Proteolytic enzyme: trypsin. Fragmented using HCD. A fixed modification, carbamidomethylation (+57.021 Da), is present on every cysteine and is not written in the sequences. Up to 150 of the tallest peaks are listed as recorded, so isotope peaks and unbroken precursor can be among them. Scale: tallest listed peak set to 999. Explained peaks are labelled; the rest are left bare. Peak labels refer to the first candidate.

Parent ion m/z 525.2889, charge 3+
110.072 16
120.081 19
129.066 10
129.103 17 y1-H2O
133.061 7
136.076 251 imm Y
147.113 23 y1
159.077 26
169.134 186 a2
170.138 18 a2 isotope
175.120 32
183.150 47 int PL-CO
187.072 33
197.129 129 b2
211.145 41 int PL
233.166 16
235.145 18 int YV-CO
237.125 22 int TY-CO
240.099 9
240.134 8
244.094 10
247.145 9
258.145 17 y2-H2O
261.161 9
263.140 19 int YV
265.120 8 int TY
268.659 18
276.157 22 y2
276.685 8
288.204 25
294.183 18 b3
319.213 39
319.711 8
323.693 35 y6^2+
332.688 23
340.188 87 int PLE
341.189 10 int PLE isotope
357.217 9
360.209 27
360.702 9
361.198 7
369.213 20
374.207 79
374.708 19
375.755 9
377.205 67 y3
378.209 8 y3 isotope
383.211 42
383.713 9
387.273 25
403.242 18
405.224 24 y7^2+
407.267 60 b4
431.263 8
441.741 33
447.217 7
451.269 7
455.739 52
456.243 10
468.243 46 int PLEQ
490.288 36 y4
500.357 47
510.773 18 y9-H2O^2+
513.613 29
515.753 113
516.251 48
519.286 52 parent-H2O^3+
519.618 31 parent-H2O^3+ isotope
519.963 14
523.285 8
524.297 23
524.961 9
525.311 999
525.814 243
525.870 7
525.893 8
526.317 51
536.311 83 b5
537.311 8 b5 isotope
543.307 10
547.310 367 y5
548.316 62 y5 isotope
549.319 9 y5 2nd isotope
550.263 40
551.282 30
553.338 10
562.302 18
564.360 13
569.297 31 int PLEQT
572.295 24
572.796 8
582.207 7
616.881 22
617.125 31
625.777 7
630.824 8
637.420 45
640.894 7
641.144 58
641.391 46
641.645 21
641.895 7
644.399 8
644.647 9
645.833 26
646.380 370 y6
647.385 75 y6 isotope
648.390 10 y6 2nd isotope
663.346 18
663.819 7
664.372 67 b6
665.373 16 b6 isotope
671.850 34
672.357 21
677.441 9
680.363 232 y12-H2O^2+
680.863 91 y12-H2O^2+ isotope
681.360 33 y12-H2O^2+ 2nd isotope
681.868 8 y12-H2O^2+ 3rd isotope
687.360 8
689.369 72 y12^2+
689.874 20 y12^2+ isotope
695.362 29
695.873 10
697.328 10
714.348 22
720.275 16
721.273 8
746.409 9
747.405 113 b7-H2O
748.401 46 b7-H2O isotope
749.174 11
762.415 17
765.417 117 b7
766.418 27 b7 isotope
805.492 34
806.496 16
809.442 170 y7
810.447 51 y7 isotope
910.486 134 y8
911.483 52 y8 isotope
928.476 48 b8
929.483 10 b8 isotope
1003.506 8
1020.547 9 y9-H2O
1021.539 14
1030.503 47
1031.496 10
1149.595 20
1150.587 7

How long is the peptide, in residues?
Its length is 14 residues.

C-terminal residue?
K (lysine).

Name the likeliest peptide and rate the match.
#1 PVPLEQTYVGITEK (very high)